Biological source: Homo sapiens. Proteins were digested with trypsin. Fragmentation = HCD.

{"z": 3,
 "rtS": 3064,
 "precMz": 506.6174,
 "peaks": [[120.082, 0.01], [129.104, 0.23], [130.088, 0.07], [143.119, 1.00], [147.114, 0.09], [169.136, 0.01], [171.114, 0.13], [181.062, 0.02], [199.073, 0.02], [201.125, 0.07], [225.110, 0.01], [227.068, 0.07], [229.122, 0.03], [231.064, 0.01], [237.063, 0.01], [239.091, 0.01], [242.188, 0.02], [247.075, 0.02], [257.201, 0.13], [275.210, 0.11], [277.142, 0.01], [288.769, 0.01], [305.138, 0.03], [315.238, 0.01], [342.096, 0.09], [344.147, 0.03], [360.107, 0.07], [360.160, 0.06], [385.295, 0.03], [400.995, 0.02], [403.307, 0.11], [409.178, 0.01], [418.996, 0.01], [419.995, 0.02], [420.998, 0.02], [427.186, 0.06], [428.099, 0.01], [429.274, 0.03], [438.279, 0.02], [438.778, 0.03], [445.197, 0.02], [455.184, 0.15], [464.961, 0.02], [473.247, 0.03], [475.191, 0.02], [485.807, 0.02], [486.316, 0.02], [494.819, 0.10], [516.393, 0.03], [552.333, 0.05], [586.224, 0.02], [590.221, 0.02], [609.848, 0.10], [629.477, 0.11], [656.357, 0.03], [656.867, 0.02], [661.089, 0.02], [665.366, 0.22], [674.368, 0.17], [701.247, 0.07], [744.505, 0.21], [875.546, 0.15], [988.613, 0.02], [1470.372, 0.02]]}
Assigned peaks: y1-H2O 129.104, y1-NH3 130.088, a2 143.119, y1 147.114, b2 171.114, internal DL-CO 201.125, internal DL 229.122, internal DD 231.064, internal IK 242.188, internal MD 247.075, y2-H2O 257.201, y2 275.210, y5²⁺ 315.238, internal EDD-H2O 342.096, internal DDL 344.147, internal EDD 360.107, internal DLM 360.160, y3-H2O 385.295, y3 403.307, y7-H2O²⁺ 429.274, y7²⁺ 438.279, internal LMDL 473.247, internal DDLM 475.191, y8²⁺ 494.819, y4 516.393, y9²⁺ 552.333, y10²⁺ 609.848, y5 629.477, y11-H2O²⁺ 665.366, y11²⁺ 674.368, y6 744.505, y7 875.546
Interpretation: GIEDDLMDLIKKK
Probability: 0.99
Other contenders: none
Elemental formula: C66H116N16O22S
Theoretical neutral mass: 1516.8171 Da
Precursor mass error: +8.7 ppm
Matched intensity: 80%
Cleavages seen: 11 of 12
Species: Homo sapiens
Order taken from the database: G1-I2